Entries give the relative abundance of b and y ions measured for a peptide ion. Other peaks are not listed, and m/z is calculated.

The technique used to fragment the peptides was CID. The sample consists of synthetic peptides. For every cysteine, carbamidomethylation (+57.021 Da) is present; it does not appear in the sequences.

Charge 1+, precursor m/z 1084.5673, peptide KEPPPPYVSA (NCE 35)
995.520, 5 [b9+]
956.472, 2 [y9+]
908.488, 6 [b8+]
827.430, 100 [y8+]
809.419, 2 [b7+]
730.377, 12 [y7+]
646.356, 1 [b6+]
633.324, 16 [y6+]
549.303, 1 [b5+]
536.271, 1 [y5+]
452.250, 1 [b4+]
439.219, 1 [y4+]
355.198, 1 [b3+]

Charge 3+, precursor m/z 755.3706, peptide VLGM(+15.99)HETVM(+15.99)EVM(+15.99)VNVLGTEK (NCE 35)
1504.684, 1 [b13+]
1405.616, 1 [b12+]
1381.670, 5 [y12+]
1258.581, 10 [b11+]
1234.635, 4 [y11+]
1159.512, 12 [b10+]
1105.592, 7 [y10+]
1059.499, 14 [b19++]
1030.470, 11 [b9+]
1006.524, 81 [y9+]
994.978, 26 [b18++]
944.454, 24 [b17++]
924.448, 1 [y16++]
915.944, 67 [b16++]
883.434, 22 [b8+]
859.488, 100 [y8+]
859.402, 100 [b15++]
855.918, 1 [y15++]
809.867, 23 [b14++]
791.397, 5 [y14++]
784.366, 6 [b7+]
760.420, 7 [y7+]
740.873, 10 [y13++]
703.312, 80 [b12++]
691.339, 23 [y12++]
683.318, 7 [b6+]
646.377, 16 [y6+]
629.794, 55 [b11++]
580.260, 59 [b10++]
554.276, 9 [b5+]
553.300, 14 [y10++]
547.309, 39 [y5+]
515.738, 10 [b9++]
503.766, 15 [y9++]
434.225, 37 [y4+]
430.248, 2 [y8++]
417.217, 5 [b4+]
377.203, 6 [y3+]
342.163, 2 [b6++]
276.155, 4 [y2+]
270.181, 1 [b3+]

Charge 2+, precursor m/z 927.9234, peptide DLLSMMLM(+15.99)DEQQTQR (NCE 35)
1680.728, 21 [b14+]
1626.728, 1 [y13+]
1552.669, 20 [b13+]
1513.644, 13 [y12+]
1451.621, 58 [b12+]
1426.612, 17 [y11+]
1323.563, 46 [b11+]
1295.572, 58 [y10+]
1195.504, 38 [b10+]
1164.531, 84 [y9+]
1066.462, 21 [b9+]
1051.447, 100 [y8+]
951.435, 26 [b8+]
904.412, 59 [y7+]
870.410, 4 [y14++]
813.868, 35 [y13++]
804.399, 41 [b7+]
789.385, 30 [y6+]
757.326, 50 [y12++]
713.810, 13 [y11++]
691.315, 29 [b6+]
660.342, 52 [y5+]
648.290, 6 [y10++]
582.769, 3 [y9++]
560.275, 18 [b5+]
532.284, 59 [y4+]
526.227, 1 [y8++]
429.234, 13 [b4+]
404.225, 51 [y3+]
342.202, 3 [b3+]
303.178, 12 [y2+]

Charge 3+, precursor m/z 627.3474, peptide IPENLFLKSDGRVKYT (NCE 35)
1426.805, 1 [y12+]
1370.743, 1 [b12+]
1313.721, 1 [y11+]
1166.653, 1 [y10+]
1157.620, 4 [b10+]
1053.569, 1 [y9+]
1042.593, 1 [b9+]
955.561, 1 [b8+]
925.474, 6 [y8+]
883.975, 100 [y15++]
880.988, 3 [b15++]
838.442, 2 [y7+]
835.449, 42 [y14++]
827.466, 3 [b7+]
799.457, 17 [b14++]
770.928, 8 [y13++]
735.409, 1 [b13++]
723.415, 5 [y6+]
714.382, 7 [b6+]
713.906, 7 [y12++]
685.875, 1 [b12++]
666.393, 1 [y5+]
657.364, 6 [y11++]
583.830, 19 [y10++]
579.314, 4 [b10++]
567.314, 4 [b5+]
527.288, 4 [y9++]
521.800, 1 [b9++]
510.292, 1 [y4+]
478.284, 1 [b8++]
463.241, 5 [y8++]
454.230, 3 [b4+]
419.725, 1 [y7++]
411.224, 1 [y3+]
362.211, 22 [y6++]
340.187, 1 [b3+]
333.700, 1 [y5++]
283.129, 3 [y2+]
211.144, 1 [b2+]
206.116, 1 [y3++]

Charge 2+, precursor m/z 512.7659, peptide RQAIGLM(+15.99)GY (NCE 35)
868.423, 1 [y8+]
843.451, 34 [b8+]
786.429, 100 [b7+]
740.365, 6 [y7+]
669.328, 16 [y6+]
639.394, 53 [b6+]
556.244, 55 [y5+]
526.310, 6 [b5+]
499.222, 6 [y4+]
469.288, 75 [b4+]
422.229, 35 [b8++]
393.718, 24 [b7++]
386.138, 45 [y3+]
356.204, 17 [b3+]
320.200, 1 [b6++]
285.167, 5 [b2+]
263.658, 1 [b5++]
239.103, 49 [y2+]
235.148, 1 [b4++]
182.081, 20 [y1+]

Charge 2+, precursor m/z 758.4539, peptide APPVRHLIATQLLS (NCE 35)
1347.811, 3 [y12+]
1297.774, 1 [b12+]
1250.758, 1 [y11+]
1184.690, 1 [b11+]
1151.690, 1 [y10+]
1056.631, 4 [b10+]
995.588, 1 [y9+]
955.584, 7 [b9+]
884.547, 14 [b8+]
858.529, 1 [y8+]
771.462, 16 [b7+]
745.445, 3 [y7+]
722.935, 5 [y13++]
705.933, 100 [b13++]
674.409, 3 [y12++]
658.378, 2 [b6+]
649.391, 60 [b12++]
632.361, 2 [y6+]
592.849, 23 [b11++]
576.348, 1 [y10++]
561.324, 1 [y5+]
528.819, 3 [b10++]
521.319, 2 [b5+]
498.298, 1 [y9++]
478.295, 1 [b9++]
460.277, 1 [y4+]
442.777, 1 [b8++]
386.235, 1 [b7++]
365.218, 1 [b4+]
332.218, 1 [y3+]
266.150, 1 [b3+]
219.134, 1 [y2+]

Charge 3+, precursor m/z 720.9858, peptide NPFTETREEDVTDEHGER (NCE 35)
1663.708, 1 [b14+]
1534.666, 2 [b13+]
1419.639, 1 [b12+]
1318.591, 3 [b11+]
1315.540, 1 [y11+]
1219.523, 12 [b10+]
1186.497, 4 [y10+]
1104.496, 1 [b9+]
1057.454, 7 [y9+]
1023.954, 6 [y17++]
993.919, 9 [b17++]
975.453, 47 [b8+]
942.428, 15 [y8+]
901.893, 100 [y15++]
900.887, 14 [b15++]
851.369, 33 [y14++]
846.410, 7 [b7+]
843.359, 25 [y7+]
832.358, 5 [b14++]
786.848, 17 [y13++]
767.836, 8 [b13++]
742.311, 21 [y6+]
736.324, 9 [y12++]
690.309, 72 [b6+]
659.799, 24 [b11++]
658.273, 23 [y11++]
627.284, 34 [y5+]
610.265, 22 [b10++]
593.752, 19 [y10++]
589.262, 12 [b5+]
552.751, 6 [b9++]
529.231, 5 [y9++]
498.242, 12 [y4+]
488.230, 4 [b8++]
471.717, 35 [y8++]
460.219, 8 [b4+]
423.709, 4 [b7++]
422.183, 11 [y7++]
371.659, 4 [y6++]
361.183, 10 [y3+]
359.171, 6 [b3+]
314.146, 4 [y5++]
304.162, 5 [y2+]
249.625, 2 [y4++]
212.103, 2 [b2+]

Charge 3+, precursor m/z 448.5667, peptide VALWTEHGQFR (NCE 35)
874.417, 1 [y7+]
837.425, 1 [b7+]
773.369, 1 [y6+]
700.366, 1 [b6+]
644.326, 1 [y5+]
622.812, 26 [y10++]
587.294, 100 [y9++]
585.291, 1 [b10++]
571.324, 1 [b5+]
530.752, 17 [y8++]
511.756, 1 [b9++]
507.267, 1 [y4+]
470.276, 1 [b4+]
437.712, 4 [y7++]
419.216, 1 [b7++]
387.188, 1 [y6++]
322.667, 1 [y5++]
322.187, 1 [y2+]
284.197, 3 [b3+]
254.137, 1 [y4++]
175.119, 1 [y1+]
171.113, 9 [b2+]
161.597, 1 [y2++]

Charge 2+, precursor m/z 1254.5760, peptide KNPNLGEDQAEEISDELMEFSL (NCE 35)
1941.827, 12 [y17+]
1884.806, 4 [y16+]
1882.866, 32 [b17+]
1769.782, 16 [b16+]
1755.763, 4 [y15+]
1640.740, 31 [b15+]
1640.736, 31 [y14+]
1525.713, 17 [b14+]
1512.677, 6 [y13+]
1441.640, 8 [y12+]
1438.681, 100 [b13+]
1325.597, 36 [b12+]
1312.598, 8 [y11+]
1196.554, 44 [b11+]
1189.029, 42 [b21++]
1183.555, 11 [y10+]
1145.513, 62 [b20++]
1071.978, 36 [b19++]
1070.471, 21 [y9+]
1067.512, 29 [b10+]
1007.457, 22 [b18++]
996.474, 18 [b9+]
983.439, 7 [y8+]
941.937, 11 [b17++]
885.395, 7 [b16++]
868.416, 27 [b8+]
868.412, 27 [y7+]
820.874, 4 [b15++]
763.360, 3 [b14++]
753.389, 12 [b7+]
739.370, 7 [y6+]
663.302, 1 [b12++]
626.285, 16 [y5+]
624.346, 1 [b6+]
567.325, 10 [b5+]
495.245, 6 [y4+]
454.241, 3 [b4+]
366.202, 1 [y3+]